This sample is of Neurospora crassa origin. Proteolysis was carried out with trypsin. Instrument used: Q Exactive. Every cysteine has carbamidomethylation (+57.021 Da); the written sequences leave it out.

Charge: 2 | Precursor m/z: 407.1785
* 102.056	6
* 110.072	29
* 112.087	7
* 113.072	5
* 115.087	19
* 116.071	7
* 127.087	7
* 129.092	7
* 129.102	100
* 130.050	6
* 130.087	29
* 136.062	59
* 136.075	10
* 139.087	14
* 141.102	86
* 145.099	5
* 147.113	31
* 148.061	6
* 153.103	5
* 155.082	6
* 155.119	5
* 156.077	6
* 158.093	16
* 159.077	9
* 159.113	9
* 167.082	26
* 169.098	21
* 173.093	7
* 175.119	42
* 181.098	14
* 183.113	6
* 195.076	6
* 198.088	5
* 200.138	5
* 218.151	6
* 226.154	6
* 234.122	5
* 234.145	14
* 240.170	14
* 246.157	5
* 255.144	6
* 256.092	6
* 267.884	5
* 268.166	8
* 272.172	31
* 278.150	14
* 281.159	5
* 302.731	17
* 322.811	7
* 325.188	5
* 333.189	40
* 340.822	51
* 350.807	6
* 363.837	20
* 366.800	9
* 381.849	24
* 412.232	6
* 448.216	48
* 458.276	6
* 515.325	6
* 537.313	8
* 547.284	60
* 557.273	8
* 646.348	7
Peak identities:
y1+ +R 175.12
y2+ +A 246.16
y3+ +S 333.19
y4+ +D 448.22
y5+ +V 547.28
y6+ +V 646.35
y1-NH3+ 158.09
b2-H3PO4+ 169.10
b3-H3PO4+ 268.17
immonium R-NH3 112.09
Potential peptides: {"S[+79.9663]VVDSAR": 0.99}
Chemical formula: C29H53N10O15P; Precursor error: -0.6 ppm; Backbone bonds with an ion: 6 of 6; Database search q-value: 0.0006; Protein match: DUF3824 domain-containing protein (NCU02718, V5IPA8); Protein's organism: Neurospora crassa